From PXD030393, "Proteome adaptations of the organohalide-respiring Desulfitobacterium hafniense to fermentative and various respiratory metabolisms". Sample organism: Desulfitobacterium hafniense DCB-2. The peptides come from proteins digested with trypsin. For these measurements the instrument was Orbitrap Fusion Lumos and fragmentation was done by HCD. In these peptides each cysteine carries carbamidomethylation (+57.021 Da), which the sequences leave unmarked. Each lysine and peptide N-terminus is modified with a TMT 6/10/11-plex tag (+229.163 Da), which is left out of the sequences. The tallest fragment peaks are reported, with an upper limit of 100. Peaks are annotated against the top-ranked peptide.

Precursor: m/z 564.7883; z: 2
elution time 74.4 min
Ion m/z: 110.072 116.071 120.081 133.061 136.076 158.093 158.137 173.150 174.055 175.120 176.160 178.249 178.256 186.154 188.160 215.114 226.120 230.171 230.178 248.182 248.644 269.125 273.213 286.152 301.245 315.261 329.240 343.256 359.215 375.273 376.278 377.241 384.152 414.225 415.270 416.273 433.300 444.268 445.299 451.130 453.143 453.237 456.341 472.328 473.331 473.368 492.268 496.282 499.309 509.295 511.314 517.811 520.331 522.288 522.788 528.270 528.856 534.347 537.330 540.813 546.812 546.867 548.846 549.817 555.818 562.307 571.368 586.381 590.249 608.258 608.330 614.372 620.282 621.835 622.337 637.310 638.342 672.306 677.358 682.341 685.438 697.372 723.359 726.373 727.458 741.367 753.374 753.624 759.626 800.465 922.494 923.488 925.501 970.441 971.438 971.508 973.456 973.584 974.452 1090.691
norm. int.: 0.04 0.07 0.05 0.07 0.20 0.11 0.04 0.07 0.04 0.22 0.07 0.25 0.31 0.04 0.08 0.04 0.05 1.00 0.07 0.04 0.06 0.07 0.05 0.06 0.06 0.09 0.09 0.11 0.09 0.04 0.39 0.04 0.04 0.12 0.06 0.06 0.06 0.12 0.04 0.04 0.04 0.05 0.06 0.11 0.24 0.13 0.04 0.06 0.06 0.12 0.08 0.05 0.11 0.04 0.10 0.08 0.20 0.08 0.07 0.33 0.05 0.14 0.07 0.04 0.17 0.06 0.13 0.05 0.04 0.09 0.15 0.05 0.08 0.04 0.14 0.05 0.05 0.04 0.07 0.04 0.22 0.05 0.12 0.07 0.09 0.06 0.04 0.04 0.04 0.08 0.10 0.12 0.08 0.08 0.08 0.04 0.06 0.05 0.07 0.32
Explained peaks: 175.12: y(1), 637.31: y(6), 377.24: b(1), 492.27: b(2), 682.34: b(3), 753.37: b(4), 158.09: y(1)-NH3, 215.11: y(2)-NH3, 620.28: y(6)-NH3, 120.08: imm F, 230.17: tag ion
Candidate: FDW[+3.9949]AGSGR (prob. 0.40); or something unlisted (prob. 0.60)
Measured neutral mass: 1127.562 Da